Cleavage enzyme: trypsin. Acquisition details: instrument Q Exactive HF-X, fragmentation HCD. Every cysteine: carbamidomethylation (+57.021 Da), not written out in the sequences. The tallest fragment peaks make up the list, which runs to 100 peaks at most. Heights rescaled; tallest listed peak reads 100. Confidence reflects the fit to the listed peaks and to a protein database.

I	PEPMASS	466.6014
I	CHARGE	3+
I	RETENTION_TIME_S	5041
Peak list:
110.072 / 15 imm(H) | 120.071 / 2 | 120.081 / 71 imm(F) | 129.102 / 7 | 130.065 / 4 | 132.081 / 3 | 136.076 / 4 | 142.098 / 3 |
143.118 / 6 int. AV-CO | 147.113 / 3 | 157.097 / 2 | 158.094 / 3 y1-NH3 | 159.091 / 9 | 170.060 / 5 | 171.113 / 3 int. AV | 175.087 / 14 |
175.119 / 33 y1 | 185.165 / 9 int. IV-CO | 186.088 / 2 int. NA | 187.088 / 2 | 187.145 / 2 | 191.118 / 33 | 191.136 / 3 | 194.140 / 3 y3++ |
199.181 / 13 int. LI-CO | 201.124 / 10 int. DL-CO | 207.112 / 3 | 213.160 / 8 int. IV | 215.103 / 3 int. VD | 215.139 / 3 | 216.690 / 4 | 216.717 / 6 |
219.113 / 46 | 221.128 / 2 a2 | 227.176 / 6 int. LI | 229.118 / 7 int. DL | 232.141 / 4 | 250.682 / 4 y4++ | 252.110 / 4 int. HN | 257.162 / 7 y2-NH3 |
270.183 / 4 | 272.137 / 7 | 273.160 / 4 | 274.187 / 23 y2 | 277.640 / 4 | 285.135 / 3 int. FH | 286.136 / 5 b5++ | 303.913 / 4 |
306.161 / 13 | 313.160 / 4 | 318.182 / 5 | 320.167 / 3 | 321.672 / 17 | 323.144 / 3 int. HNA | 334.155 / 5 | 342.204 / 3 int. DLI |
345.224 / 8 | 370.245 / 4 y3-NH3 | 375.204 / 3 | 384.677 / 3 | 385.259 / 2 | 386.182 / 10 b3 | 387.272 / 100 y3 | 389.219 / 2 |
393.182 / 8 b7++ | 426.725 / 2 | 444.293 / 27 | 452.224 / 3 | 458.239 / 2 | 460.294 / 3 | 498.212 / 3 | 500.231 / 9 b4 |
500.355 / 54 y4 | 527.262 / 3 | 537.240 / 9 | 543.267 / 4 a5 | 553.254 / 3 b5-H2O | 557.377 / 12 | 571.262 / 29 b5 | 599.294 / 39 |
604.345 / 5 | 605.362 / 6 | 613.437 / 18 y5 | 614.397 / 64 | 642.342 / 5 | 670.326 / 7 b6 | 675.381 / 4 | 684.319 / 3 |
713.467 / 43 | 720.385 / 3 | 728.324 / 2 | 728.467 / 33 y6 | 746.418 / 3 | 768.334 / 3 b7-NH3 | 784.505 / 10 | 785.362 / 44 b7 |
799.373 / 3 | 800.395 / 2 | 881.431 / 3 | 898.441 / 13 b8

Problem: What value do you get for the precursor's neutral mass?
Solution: (m/z − 1.00728) × 3 = 1396.782 Da.

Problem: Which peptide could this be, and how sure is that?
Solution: TFHNAVDLIIVR [near certain]
Likely also present: FAVGIVIGR, 2+, precursor 466.29. Ions: b2 at 219.113, y2 at 232.141, b3 at 318.182, y3 at 345.224, b4 at 375.204, y4 at 444.293, y5 at 557.377, y6 at 614.397, y7 at 713.467, y8 at 784.505